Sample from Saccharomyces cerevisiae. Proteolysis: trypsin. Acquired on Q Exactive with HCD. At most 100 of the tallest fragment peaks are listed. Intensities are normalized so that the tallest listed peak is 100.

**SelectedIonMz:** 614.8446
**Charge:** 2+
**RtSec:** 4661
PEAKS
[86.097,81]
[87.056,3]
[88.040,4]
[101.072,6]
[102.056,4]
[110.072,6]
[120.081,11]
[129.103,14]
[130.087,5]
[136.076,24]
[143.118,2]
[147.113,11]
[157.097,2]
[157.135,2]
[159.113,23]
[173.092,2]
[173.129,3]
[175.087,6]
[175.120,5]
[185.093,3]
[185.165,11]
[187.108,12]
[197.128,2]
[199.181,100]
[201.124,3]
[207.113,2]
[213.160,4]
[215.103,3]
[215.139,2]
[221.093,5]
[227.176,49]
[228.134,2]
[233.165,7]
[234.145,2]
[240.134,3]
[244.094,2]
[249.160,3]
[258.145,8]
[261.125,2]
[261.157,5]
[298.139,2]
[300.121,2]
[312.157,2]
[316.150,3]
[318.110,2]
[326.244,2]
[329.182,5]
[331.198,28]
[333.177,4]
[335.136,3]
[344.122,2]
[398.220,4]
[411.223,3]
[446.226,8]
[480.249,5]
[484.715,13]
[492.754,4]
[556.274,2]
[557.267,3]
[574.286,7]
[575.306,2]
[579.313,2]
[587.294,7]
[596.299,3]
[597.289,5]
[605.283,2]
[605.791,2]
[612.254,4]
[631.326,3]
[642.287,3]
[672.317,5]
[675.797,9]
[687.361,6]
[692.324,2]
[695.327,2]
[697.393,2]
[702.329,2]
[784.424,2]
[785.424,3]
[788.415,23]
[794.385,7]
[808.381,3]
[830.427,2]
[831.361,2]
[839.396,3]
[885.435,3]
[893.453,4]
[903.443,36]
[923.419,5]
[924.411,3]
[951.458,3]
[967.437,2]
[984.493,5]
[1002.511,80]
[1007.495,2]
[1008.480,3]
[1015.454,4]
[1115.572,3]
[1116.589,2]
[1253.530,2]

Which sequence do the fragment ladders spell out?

The precursor appears at m/z 614.8446 with charge 2+; its neutral mass is 1227.675 Da.

Series: y; read from: C-terminus; start: water plus a proton (19.018):
y1 147.113: +128.095 = K
y2 234.145: +87.032 = S
y3 331.198: +97.053 = P
y4 446.226: +115.028 = D
y5 574.286: +128.060 = Q
y6 687.361: +113.075 = L/I
y7 788.415: +101.054 = T
y8 903.443: +115.028 = D
y9 1002.511: +99.068 = V
Remainder from the last y ion to MH+: 226.17 = perhaps L/I + L/I

b series, N-terminal residue first, counted from a proton (1.007):
b2 227.176: +226.169 = perhaps L/I + L/I
b3 326.244: +99.068 = V

Sequence with mass gaps: [226.169]VDTLQDPSK. Mass does not tell L from I, so L stands for either.

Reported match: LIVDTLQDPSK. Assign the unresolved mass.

Gap 226.169 -> LI (226.168)
Calculated mass 1227.671 Da; observed 1227.675 Da.

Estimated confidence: 0.99
Assigned peaks: y(1) = 147.11, y(2) = 234.15, y(3) = 331.20, y(4) = 446.23, y(5) = 574.29, y(6) = 687.36, y(7) = 788.42, y(8) = 903.44, y(9) = 1002.51, b(2) = 227.18, b(3) = 326.24, y(1)-H2O = 129.10, y(1)-NH3 = 130.09, y(5)-H2O = 556.27, y(8)-H2O = 885.44, y(9)-H2O = 984.49, y(9)-H2O^2 = 492.75, a(2) = 199.18, internal PS-CO = 157.10, internal PS = 185.09, internal IV-CO = 185.17, internal VD-CO = 187.11, internal TL-H2O = 197.13, internal IV = 213.16, internal VD = 215.10, internal TL = 215.14, internal QD = 244.09, internal VDT-H2O = 298.14, internal DPS = 300.12, internal VDT = 316.15, imm L/I = 86.10, imm D = 88.04, imm Q = 101.07